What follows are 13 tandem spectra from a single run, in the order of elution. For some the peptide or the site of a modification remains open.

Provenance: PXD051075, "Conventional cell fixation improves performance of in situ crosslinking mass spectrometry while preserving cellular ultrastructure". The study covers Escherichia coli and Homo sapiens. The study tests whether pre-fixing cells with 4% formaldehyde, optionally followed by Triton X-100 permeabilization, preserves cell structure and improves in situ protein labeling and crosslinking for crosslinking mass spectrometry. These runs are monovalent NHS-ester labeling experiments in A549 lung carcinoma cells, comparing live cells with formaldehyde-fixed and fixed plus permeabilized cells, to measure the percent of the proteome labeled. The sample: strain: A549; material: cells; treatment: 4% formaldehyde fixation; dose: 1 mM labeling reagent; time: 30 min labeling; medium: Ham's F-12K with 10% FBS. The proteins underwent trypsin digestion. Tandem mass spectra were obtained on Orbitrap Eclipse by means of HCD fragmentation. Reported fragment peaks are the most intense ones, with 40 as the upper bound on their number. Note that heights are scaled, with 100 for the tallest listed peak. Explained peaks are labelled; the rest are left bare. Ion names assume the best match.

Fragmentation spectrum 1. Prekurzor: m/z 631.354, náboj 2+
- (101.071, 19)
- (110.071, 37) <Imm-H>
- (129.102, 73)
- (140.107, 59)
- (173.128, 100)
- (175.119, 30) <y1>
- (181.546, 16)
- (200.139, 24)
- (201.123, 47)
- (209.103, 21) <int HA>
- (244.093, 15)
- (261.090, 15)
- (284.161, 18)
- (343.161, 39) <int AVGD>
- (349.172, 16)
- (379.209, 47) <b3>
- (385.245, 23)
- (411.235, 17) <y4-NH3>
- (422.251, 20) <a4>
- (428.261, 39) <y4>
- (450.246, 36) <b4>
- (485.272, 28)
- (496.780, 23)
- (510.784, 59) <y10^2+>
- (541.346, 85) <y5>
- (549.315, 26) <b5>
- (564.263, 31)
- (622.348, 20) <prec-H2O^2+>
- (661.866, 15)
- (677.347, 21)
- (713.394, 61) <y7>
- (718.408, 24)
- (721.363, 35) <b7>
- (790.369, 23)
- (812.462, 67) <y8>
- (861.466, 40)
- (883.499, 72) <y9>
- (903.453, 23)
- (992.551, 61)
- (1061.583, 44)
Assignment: K[+56.0262]GHAVGDIPGVR (prob. 0.65) / [+56.0262]-KGHAVGDIPGVR (prob. 0.10)
These differ only in where the modification sits.
Observed mass: 1260.693 Da

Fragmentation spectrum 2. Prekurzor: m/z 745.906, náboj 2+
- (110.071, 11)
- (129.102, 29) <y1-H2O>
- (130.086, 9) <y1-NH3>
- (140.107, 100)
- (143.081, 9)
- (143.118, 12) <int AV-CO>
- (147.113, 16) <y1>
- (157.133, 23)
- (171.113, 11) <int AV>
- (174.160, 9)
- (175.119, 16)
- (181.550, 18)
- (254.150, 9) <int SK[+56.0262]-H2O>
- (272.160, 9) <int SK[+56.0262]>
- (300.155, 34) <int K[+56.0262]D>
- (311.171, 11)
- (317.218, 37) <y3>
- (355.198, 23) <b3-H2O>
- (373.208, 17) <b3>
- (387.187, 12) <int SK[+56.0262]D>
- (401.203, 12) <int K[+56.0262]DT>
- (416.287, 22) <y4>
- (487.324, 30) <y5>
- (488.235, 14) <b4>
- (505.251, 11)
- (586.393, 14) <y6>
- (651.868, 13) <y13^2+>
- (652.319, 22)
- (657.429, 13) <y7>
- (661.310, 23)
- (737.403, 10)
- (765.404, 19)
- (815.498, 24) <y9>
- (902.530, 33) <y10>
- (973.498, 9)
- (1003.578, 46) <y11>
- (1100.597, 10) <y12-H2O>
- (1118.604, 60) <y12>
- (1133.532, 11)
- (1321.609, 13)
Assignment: TSK[+56.0262]DTSASAVAVGLK (prob. 0.90)
Calculated mass: 1489.7988 Da; Observed mass: 1489.797 Da

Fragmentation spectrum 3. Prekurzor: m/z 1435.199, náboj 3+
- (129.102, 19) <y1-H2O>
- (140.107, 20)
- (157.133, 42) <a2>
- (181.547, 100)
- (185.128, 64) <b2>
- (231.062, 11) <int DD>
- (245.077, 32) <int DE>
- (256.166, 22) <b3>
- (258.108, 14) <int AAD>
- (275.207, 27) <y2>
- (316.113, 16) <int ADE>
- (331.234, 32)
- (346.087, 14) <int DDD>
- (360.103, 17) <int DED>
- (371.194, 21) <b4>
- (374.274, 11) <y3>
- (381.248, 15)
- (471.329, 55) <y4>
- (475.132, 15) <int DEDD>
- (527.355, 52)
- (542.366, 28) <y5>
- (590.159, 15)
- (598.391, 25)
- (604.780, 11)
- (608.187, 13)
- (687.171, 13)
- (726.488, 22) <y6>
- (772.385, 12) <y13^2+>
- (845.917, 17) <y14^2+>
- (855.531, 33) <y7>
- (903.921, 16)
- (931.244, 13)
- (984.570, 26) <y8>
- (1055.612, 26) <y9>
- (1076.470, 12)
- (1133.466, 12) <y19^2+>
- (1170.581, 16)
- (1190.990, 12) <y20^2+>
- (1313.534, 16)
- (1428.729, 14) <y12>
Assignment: LAADEDDDDDDEEDDDEDDDDDDFDDEEAEEK[+56.0262]APVKK as its M+1 isotope (prob. 0.35)
Observed mass: 4302.575 Da (M+1 peak)

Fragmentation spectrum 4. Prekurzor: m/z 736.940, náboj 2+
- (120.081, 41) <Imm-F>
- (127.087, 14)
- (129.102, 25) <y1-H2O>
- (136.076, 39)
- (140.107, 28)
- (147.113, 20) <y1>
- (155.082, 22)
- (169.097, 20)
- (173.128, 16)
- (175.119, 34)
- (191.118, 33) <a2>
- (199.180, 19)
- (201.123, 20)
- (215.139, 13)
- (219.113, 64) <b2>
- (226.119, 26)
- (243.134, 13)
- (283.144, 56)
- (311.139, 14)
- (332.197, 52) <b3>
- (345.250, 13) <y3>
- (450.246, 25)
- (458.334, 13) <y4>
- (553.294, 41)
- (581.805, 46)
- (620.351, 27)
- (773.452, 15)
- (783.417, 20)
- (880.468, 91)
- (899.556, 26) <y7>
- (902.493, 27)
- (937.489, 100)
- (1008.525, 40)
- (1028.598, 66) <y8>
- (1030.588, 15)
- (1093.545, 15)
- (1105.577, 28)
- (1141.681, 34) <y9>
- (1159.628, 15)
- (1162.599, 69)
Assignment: AFLIEEQK[+56.0262]IVVK (prob. 0.90)
Calculated mass: 1471.8650 Da; Observed mass: 1471.865 Da

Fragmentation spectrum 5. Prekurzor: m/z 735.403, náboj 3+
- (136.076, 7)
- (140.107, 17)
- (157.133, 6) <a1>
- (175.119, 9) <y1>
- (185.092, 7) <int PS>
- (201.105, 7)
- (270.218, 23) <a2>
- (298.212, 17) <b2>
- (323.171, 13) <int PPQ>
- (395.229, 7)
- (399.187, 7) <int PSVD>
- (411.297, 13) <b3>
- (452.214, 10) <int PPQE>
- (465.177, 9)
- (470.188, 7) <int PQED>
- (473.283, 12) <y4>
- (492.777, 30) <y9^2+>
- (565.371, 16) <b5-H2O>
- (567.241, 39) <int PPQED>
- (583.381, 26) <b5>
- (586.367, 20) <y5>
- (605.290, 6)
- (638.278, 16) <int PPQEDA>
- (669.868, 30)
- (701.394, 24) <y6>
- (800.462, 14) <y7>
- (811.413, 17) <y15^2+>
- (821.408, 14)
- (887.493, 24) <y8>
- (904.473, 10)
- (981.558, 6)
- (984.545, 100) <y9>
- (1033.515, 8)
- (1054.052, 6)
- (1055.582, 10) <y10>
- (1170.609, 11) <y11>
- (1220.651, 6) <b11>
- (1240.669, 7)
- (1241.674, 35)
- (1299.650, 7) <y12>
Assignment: K[+56.0262]ILATPPQEDAPSVDIANIR (prob. 0.80) / [+56.0262]-KILATPPQEDAPSVDIANIR (prob. 0.05)
These differ only in where the modification sits.
Observed mass: 2203.187 Da

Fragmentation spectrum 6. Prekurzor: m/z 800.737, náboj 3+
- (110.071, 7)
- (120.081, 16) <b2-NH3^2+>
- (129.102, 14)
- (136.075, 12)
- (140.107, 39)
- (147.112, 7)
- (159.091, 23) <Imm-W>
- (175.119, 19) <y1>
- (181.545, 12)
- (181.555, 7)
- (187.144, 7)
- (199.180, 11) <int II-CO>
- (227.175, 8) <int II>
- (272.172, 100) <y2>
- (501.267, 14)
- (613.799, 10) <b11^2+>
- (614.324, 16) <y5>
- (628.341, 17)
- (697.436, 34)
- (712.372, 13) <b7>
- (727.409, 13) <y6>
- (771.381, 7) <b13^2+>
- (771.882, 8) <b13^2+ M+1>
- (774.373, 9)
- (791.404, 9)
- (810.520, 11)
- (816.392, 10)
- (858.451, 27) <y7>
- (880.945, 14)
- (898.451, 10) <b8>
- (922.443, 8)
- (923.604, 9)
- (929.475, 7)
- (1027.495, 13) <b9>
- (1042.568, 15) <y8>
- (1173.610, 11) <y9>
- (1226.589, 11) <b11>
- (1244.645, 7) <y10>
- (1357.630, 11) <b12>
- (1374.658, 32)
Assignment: RVPSNASWEQAMK[+56.0262]MIINDPR as its M+1 isotope (prob. 0.90)
Calculated mass: 2398.1886 Da; Observed mass: 2399.189 Da (M+1 peak)

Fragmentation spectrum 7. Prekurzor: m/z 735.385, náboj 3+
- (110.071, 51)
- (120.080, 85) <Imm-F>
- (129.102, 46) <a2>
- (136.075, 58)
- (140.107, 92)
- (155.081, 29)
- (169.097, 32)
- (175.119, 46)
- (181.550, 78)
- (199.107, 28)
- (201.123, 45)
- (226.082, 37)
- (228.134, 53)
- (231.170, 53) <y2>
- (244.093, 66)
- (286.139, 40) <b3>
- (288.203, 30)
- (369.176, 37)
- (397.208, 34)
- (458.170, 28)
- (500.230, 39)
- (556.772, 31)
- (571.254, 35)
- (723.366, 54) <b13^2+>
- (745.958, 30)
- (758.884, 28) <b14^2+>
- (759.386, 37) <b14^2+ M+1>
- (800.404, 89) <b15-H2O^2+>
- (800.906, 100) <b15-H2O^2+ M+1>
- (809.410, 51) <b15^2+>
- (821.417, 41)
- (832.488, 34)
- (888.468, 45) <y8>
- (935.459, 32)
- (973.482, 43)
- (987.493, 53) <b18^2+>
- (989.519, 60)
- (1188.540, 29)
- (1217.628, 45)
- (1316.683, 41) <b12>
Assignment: VGEFSGANKEK[+56.0262]LEATINELV (prob. 0.25) / VGEFSGANK[+56.0262]EKLEATINELV (prob. 0.10)
These differ only in where the modification sits.
Observed mass: 2203.133 Da

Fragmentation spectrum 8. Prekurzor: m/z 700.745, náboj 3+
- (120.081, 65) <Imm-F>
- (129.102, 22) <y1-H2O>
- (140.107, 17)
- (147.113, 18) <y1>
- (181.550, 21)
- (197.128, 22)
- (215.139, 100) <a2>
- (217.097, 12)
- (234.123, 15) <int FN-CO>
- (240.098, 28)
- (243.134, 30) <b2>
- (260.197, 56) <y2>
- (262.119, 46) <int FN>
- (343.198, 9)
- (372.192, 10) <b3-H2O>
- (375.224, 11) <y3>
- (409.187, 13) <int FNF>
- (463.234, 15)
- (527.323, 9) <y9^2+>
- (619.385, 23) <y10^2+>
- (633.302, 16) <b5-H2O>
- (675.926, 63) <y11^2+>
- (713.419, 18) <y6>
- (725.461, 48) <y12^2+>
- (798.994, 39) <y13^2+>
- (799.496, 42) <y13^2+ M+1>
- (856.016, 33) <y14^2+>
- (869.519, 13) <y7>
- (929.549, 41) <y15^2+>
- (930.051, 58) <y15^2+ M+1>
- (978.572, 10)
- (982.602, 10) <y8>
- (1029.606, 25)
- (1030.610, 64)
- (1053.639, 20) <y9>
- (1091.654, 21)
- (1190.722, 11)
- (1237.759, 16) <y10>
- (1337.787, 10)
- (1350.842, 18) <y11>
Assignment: EIFNFVLK[+56.0262]AIRPQIDLK (prob. 0.90)
Calculated mass: 2099.2143 Da; Observed mass: 2099.213 Da

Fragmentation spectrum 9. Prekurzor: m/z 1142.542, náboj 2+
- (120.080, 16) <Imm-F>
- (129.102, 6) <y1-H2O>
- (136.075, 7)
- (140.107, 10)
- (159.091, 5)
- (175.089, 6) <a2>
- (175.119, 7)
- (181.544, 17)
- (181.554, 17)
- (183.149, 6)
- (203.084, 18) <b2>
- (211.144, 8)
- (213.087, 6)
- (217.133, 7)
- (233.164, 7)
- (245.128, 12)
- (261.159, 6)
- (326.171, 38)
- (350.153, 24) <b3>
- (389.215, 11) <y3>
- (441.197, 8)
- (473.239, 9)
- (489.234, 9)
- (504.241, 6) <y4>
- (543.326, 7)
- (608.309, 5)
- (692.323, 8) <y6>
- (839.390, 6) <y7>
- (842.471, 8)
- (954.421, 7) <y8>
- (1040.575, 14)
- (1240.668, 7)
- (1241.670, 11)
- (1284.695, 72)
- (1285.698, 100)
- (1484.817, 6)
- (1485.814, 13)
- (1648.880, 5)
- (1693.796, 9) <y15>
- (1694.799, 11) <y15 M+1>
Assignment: AMFLQPDLDSLVDFSTN[+0.9840]NQK (prob. 0.85)
Calculated mass: 2283.0729 Da; Observed mass: 2283.069 Da

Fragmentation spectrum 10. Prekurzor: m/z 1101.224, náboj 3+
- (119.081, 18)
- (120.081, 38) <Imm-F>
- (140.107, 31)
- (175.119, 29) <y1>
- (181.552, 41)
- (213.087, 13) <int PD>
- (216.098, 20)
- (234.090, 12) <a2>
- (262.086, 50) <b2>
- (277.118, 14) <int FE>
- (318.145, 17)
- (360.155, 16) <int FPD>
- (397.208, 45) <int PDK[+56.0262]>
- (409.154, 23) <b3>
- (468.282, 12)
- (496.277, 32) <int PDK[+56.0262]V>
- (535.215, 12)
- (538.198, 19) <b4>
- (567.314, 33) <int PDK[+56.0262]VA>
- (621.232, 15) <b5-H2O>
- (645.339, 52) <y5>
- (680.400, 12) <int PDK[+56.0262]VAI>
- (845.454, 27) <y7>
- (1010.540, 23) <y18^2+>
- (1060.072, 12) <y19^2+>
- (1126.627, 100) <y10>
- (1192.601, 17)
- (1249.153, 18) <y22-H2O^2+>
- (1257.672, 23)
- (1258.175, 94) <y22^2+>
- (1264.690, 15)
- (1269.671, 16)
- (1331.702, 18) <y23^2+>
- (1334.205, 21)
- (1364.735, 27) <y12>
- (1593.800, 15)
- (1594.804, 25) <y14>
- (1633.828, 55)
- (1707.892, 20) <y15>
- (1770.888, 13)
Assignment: TC[+57.0215]FETFPDK[+56.0262]VAIQLN[+0.9840]DTHPALSIPELMR as its M+1 isotope (prob. 0.25) / TC[+57.0215]FETFPDK[+56.0262]VAIQ[+0.9840]LNDTHPALSIPELMR as its M+1 isotope (prob. 0.05) / TC[+57.0215]FETFPDK[+56.0262]VAIQLNDTHPALSIPELMR as its M+2 isotope (prob. 0.05)
Deamidation and a 13C precursor both add about 1 Da.
Observed mass: 3300.650 Da (M+1 peak)

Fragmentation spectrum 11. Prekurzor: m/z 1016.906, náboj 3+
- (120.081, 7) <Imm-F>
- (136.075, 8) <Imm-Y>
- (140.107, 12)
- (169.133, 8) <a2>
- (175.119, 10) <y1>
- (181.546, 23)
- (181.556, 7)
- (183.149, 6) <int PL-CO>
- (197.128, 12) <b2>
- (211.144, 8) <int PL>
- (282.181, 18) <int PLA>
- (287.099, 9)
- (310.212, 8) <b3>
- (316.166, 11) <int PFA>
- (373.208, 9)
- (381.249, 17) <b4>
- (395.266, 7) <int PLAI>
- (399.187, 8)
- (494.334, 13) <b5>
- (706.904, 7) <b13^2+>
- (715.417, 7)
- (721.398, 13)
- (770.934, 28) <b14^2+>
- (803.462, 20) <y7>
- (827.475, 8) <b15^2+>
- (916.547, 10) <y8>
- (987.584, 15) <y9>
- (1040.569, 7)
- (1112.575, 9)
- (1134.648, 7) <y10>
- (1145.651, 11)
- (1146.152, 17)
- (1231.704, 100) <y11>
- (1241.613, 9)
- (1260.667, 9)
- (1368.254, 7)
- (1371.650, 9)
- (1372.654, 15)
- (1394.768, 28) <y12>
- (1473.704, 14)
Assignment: VPLAIVNK[+56.0262]AHQANQLYPFAISLIESVR as its M+1 isotope (prob. 0.90)
Calculated mass: 3046.6968 Da; Observed mass: 3047.696 Da (M+1 peak)

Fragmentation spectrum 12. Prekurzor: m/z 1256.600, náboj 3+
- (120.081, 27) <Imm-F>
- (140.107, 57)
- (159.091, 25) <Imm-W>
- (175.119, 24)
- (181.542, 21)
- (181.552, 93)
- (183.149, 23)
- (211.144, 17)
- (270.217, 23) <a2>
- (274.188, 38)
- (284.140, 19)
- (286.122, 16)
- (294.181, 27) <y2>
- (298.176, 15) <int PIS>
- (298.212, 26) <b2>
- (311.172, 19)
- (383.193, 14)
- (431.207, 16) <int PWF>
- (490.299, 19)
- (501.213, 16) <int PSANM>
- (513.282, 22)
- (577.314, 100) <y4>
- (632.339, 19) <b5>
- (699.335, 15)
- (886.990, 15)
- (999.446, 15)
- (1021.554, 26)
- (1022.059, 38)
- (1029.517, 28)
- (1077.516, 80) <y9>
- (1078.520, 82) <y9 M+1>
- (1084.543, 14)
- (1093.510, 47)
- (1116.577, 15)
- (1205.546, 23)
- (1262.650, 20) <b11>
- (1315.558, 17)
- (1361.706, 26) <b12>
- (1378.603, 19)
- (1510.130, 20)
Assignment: K[+56.0262]IGYNPDTVAFVPISGWNGDNM[+15.9949]LEPSANMPWFK (prob. 0.20) / K[+56.0262]IGYNPDTVAFVPISGWNGDNMLEPSANM[+15.9949]PWFK (prob. 0.15)
These differ only in where the modification sits.
Observed mass: 3766.778 Da

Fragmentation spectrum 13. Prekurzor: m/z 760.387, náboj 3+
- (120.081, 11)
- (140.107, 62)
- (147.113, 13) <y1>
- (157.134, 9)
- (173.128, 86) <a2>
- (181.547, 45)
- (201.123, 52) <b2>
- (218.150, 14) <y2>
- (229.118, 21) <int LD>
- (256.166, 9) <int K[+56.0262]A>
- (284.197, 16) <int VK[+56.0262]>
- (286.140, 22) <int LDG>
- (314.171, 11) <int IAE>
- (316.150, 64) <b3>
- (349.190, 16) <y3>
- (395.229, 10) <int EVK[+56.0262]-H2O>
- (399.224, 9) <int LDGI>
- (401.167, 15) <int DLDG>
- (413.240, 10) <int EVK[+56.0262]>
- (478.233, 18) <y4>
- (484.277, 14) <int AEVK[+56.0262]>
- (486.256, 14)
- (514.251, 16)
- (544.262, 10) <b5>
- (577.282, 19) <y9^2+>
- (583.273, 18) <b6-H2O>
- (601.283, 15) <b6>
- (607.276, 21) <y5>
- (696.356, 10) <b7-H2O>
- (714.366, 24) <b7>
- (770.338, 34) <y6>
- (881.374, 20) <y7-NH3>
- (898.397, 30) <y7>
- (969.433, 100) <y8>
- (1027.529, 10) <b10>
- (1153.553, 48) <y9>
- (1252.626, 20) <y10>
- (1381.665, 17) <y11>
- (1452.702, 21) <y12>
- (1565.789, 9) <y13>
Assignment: SLDLDGIIAEVK[+56.0262]AQYEEMAK (prob. 0.90)
Calculated mass: 2278.1403 Da; Observed mass: 2278.139 Da